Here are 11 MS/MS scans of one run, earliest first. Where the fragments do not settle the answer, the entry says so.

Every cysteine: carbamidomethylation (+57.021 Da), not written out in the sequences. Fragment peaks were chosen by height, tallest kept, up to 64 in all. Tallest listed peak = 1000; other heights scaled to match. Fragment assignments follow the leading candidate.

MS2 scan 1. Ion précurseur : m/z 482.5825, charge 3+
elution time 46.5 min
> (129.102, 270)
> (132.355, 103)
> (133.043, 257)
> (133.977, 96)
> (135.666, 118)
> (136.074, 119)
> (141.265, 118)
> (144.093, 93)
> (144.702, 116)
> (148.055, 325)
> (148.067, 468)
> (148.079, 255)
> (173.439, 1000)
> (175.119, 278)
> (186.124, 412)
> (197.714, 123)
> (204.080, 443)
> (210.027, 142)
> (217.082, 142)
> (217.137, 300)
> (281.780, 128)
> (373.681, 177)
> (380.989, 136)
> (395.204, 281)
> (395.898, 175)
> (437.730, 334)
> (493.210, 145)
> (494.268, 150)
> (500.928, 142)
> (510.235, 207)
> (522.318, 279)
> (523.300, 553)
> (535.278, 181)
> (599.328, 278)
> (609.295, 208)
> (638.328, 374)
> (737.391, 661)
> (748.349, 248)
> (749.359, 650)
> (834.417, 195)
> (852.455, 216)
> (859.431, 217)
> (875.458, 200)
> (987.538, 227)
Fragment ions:
y1-H2O: 129.10
a1: 133.04
Y immonium: 136.07
a2: 204.08
y7 2+: 437.73
y8 2+: 494.27
y4: 523.30
y10-NH3 2+: 599.33
y5: 638.33
y6: 737.39
y8: 987.54
Interpretation: CAQVLHVDYGRK (highly likely)
Precursor mass error: +0.8 ppm
Matched intensity: 32%
Backbone bonds with an ion: 5 of 11
From protein: Tudor domain-containing protein 6 (Tdrd6, P61407)
Position in protein: 339-350
Observed mass: 1444.726 Da

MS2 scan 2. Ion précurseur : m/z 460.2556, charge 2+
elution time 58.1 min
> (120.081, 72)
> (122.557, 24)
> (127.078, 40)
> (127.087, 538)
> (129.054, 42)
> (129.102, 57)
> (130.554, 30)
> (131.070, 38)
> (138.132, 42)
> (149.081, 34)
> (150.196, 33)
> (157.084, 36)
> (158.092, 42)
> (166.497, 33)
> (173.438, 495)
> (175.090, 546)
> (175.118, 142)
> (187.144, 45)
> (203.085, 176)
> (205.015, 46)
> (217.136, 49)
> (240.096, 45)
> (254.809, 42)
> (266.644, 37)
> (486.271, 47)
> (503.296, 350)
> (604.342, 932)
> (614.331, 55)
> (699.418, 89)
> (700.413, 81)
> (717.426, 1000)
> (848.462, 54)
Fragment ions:
y1-NH3: 158.09
a2: 175.09
y1: 175.12
b2: 203.09
y4-NH3: 486.27
y4: 503.30
y5: 604.34
y6-H2O: 699.42
y6: 717.43
y7: 848.46
Interpretation: AMLTSQIR (almost certain)
Precursor mass error: +1.0 ppm
Matched intensity: 64%
Backbone bonds with an ion: 5 of 7
From protein: Coiled-coil domain-containing protein 39 (Ccdc39, Q9D5Y1)
Position in protein: 608-615
Observed mass: 918.497 Da

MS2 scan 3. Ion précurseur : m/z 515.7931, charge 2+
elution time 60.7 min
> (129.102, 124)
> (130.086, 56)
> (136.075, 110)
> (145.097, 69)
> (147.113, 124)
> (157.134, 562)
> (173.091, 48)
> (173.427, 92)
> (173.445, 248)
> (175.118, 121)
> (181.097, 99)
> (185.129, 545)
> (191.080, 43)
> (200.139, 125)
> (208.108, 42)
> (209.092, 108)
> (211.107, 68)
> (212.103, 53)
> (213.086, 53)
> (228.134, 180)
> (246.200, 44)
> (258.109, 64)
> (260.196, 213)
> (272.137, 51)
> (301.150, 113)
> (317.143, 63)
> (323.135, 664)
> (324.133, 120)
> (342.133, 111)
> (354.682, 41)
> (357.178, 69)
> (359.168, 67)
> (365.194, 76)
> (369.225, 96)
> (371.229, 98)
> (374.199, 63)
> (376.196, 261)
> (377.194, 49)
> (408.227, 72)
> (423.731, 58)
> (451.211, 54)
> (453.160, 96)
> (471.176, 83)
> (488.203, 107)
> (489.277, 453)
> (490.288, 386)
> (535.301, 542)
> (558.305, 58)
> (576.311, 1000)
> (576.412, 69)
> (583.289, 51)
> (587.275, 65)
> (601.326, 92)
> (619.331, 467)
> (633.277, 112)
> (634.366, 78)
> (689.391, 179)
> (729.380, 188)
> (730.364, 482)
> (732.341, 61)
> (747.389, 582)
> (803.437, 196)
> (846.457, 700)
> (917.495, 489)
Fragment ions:
y1-H2O: 129.10
y1-NH3: 130.09
y1: 147.11
a2: 157.13
b2: 185.13
internal-VQ-CO: 200.14
internal-VQ: 228.13
internal-QE: 258.11
y2: 260.20
internal-VQE: 357.18
y6-H2O 2+: 365.19
y3-H2O: 371.23
y6 2+: 374.20
y7 2+: 423.73
internal-QETE: 488.20
y4: 490.29
y5: 619.33
y6-H2O: 729.38
y6-NH3: 730.36
y6: 747.39
y7: 846.46
y8: 917.50
Interpretation: LAVQETELK (almost certain)
Precursor mass error: +1.0 ppm
Matched intensity: 49%
Backbone bonds with an ion: 7 of 8
From protein: Dynein axonemal heavy chain 17 (Dnah17, Q69Z23)
Position in protein: 3050-3058
Observed mass: 1029.572 Da

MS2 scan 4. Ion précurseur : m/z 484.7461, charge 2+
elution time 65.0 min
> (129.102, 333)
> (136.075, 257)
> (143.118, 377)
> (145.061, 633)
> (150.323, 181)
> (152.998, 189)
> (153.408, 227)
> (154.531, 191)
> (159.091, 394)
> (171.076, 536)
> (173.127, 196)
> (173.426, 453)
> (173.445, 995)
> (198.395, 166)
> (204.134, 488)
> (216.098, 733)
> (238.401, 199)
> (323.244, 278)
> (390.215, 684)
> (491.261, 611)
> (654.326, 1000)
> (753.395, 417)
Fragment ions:
y1-H2O: 129.10
Y immonium: 136.08
b2: 145.06
W immonium: 159.09
y2: 204.13
b3: 216.10
y3: 390.22
y4: 491.26
y5: 654.33
y6: 753.40
Interpretation: SGAVYTWGK (almost certain)
Precursor mass error: +1.4 ppm
Matched intensity: 58%
Backbone bonds with an ion: 6 of 8
Observed mass: 967.478 Da

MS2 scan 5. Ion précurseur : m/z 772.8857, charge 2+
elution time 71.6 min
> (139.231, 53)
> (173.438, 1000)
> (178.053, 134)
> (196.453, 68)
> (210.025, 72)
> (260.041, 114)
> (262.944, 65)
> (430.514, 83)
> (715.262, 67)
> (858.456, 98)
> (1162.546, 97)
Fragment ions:
y8: 858.46
y11: 1162.55
Interpretation: TLPAGCSPLSETSPK (about even)
Observed mass: 1543.757 Da

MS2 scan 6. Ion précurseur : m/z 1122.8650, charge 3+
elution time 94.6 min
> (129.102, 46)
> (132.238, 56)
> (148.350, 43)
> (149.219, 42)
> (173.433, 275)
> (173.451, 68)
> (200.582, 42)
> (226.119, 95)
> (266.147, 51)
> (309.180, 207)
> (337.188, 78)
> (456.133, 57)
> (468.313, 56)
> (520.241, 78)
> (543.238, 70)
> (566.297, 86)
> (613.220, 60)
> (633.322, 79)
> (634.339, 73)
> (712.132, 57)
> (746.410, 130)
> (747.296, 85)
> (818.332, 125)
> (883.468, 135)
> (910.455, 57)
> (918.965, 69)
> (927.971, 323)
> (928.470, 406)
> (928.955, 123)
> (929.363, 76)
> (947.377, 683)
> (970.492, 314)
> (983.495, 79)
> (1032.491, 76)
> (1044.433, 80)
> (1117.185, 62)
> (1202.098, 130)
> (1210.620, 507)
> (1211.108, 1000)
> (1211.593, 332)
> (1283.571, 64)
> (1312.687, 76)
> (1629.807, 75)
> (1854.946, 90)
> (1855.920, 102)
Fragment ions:
b3-H2O 2+: 200.58
internal-QP: 226.12
internal-PPAA: 337.19
y4: 520.24
internal-PPAATQ: 566.30
y5: 633.32
y6: 746.41
b6: 747.30
b7: 818.33
y7: 883.47
y16-H2O 2+: 918.97
y16 2+: 927.97
y16 2+ isotope: 928.47
b8-H2O: 929.36
b8: 947.38
y8: 970.49
y17-NH3 2+: 983.50
b9: 1044.43
p-NH3 3+: 1117.19
y22-NH3 2+: 1202.10
y22 2+: 1210.62
b12: 1283.57
y11: 1312.69
y14: 1629.81
y16: 1854.95
Interpretation: KCEAEEAEPPAATQPQTSETQISHLLESER (highly likely)
Precursor mass error: +1.5 ppm
Matched intensity: 58%
Backbone bonds with an ion: 13 of 29
From protein: Apoptotic chromatin condensation inducer in the nucleus (Acin1, Q9JIX8)
Position in protein: 732-761
Observed mass: 3365.573 Da

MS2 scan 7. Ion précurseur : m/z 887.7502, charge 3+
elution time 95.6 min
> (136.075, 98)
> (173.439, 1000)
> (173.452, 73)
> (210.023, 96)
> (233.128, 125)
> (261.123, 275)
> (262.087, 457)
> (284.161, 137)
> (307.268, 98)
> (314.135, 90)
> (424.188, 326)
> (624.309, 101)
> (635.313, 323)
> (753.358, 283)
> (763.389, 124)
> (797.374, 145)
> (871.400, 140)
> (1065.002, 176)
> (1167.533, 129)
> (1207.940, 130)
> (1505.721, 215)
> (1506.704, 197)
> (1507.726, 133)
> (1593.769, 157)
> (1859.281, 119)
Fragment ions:
Y immonium: 136.08
y4-NH3 2+: 261.12
b2: 262.09
internal-SPE: 314.14
internal-PYY: 424.19
internal-PYYLS: 624.31
y5: 635.31
y12 2+: 753.36
y17 2+: 1065.00
y12: 1505.72
Interpretation: TCIGTPYYLSPEICENKPYNNK (about even)
Observed mass: 2660.229 Da

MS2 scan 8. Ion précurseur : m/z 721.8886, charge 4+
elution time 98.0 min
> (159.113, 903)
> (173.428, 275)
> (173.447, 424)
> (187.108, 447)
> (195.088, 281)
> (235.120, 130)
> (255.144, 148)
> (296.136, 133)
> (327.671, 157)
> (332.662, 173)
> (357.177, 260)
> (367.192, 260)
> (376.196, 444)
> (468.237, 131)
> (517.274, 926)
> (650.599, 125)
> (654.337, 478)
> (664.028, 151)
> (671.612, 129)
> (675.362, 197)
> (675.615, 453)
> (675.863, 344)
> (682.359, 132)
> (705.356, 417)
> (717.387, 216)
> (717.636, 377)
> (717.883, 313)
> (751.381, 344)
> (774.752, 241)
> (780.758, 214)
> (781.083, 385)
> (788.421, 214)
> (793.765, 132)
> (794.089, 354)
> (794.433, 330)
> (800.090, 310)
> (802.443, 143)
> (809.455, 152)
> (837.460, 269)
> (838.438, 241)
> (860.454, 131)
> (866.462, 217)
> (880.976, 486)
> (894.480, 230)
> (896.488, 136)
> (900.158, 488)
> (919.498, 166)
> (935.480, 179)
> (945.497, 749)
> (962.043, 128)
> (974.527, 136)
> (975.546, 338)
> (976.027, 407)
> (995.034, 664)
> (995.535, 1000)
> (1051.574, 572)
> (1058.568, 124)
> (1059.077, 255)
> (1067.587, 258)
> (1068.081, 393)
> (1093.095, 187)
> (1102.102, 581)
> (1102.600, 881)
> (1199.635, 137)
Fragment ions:
a2: 159.11
b2: 187.11
internal-GH: 195.09
internal-PH: 235.12
y2-NH3: 255.14
internal-GHT: 296.14
y6 2+: 327.67
b4-H2O: 357.18
y7-H2O 2+: 367.19
y7 2+: 376.20
y9 2+: 468.24
y5: 517.27
y6: 654.34
y26 4+: 675.36
y26 4+ isotope: 675.62
y26 4+ 2nd isotope: 675.86
b7: 682.36
p-H2O 4+: 717.39
p-NH3 4+: 717.64
p-NH3 4+ isotope: 717.88
y7: 751.38
y22 3+: 780.76
y16 2+: 837.46
y25 3+: 866.46
y17 2+: 880.98
b9: 896.49
y26 3+: 900.16
y9: 935.48
y18 2+: 945.50
b19 2+: 975.55
y19 2+: 995.03
b10: 995.54
y20 2+: 1051.57
b21-H2O 2+: 1058.57
b21-NH3 2+: 1059.08
b21 2+: 1067.59
b21 2+ isotope: 1068.08
y21-H2O 2+: 1093.10
y21 2+: 1102.10
y21 2+ isotope: 1102.60
Interpretation: SVTSLGHTLVESALTRPSLPSPHGTSPR (highly likely)
Precursor mass error: +1.7 ppm
Matched intensity: 73%
Backbone bonds with an ion: 13 of 27
From protein: Coiled-coil domain-containing protein 13 (Ccdc13, D3YV10)
Position in protein: 501-528
Observed mass: 2883.525 Da

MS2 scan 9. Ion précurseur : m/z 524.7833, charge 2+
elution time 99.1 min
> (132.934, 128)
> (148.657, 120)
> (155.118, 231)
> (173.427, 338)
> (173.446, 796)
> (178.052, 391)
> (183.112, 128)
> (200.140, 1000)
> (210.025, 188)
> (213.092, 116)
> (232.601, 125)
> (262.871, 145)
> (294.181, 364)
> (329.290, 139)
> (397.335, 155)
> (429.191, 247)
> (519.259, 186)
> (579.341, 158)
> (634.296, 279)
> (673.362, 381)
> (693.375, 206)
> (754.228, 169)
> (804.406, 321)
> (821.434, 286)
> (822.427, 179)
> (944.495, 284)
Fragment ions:
a2: 200.14
y2: 294.18
internal-QNW: 429.19
y5: 693.38
y6-NH3: 804.41
y6: 821.43
Interpretation: NIQNWVFK (highly likely)
Precursor mass error: +1.8 ppm
Matched intensity: 34%
Backbone bonds with an ion: 3 of 7
From protein: Dynein axonemal heavy chain 8 (Dnah8, Q91XQ0)
Position in protein: 1714-1721
Observed mass: 1047.552 Da

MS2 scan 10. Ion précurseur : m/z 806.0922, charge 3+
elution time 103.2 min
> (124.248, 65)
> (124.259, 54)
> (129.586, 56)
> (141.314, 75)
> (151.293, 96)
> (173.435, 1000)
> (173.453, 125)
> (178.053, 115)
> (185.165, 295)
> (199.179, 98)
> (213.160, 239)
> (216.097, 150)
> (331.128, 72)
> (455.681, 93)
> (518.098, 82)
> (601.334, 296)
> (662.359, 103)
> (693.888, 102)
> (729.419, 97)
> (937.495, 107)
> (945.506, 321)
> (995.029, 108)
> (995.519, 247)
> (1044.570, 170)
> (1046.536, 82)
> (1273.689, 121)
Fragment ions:
a2: 185.17
b2: 213.16
internal-SQD: 331.13
y5: 601.33
y6: 729.42
y17 2+: 937.50
y8: 945.51
y18 2+: 995.03
y9: 1044.57
Interpretation: VLSQDSNTSVLEVVSEKPLSER (highly likely)
Precursor mass error: +2.3 ppm
Matched intensity: 39%
Backbone bonds with an ion: 7 of 21
From protein: DNA helicase MCM8 (Mcm8, Q9CWV1)
Position in protein: 621-642
Observed mass: 2415.255 Da

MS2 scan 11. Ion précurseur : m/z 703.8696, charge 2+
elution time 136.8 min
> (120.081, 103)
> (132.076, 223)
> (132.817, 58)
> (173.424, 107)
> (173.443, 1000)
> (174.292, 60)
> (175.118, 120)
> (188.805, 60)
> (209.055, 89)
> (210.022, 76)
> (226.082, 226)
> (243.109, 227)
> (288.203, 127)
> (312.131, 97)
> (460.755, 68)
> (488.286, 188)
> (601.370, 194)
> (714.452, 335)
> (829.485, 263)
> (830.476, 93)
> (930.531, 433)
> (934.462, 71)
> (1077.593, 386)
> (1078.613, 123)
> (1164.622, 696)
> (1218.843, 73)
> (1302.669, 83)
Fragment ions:
F immonium: 120.08
y1: 175.12
b2-NH3: 226.08
b2: 243.11
y2: 288.20
b3-H2O: 312.13
y4: 488.29
y5: 601.37
y6: 714.45
y7: 829.49
y8: 930.53
y9: 1077.59
y10: 1164.62
Interpretation: NQSFTDLLAELR (almost certain)
Precursor mass error: +3.2 ppm
Matched intensity: 61%
Backbone bonds with an ion: 9 of 11
From protein: Centrosomal protein of 162 kDa (Cep162, Q6ZQ06)
Position in protein: 778-789
Observed mass: 1405.725 Da

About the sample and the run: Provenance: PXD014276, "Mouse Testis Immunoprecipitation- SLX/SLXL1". Sample organism: Mus musculus. The sample: material: testis lysate; treatment: SLX/SLXL1 antibody immunoprecipitation. The protease here was trypsin. Fragmentation type: HCD.